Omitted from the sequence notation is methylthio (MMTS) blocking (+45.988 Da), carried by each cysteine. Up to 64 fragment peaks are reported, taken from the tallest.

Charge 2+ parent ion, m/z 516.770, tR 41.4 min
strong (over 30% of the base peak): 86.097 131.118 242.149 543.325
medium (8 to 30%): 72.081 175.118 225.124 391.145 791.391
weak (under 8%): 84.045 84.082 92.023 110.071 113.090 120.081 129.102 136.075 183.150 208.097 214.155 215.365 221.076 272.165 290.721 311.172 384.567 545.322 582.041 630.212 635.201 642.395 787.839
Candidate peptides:
- LQCVPLSAR: 99%
Elemental formula: C43H77N13O12S2 | Calculated mass: 1031.5256 Da | Cleavages seen: 4 of 8 | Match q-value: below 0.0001 | Protein match: Very low-density lipoprotein receptor-like (LOC103518120, A0A3Q0JGI2) | Residues: 222-230 | Protein's organism: Diaphorina citri | Neutral mass: 1031.525 Da | Order taken from the database: L1-Q2, P5-A8
Fragment matches: imm V at 72.081; imm Q-17 at 84.045; imm L/I at 86.097; y1 at 175.118; a2 at 214.155; b2-17 at 225.124; b2 at 242.149; y5^2+ at 272.165; b3 at 391.145; y5 at 543.325; y6 at 642.395; y7 at 791.391

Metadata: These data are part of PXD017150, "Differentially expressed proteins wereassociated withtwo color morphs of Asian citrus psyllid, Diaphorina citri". Sample species: Diaphorina citri. The proteins were cleaved with trypsin. Measured on Q Exactive.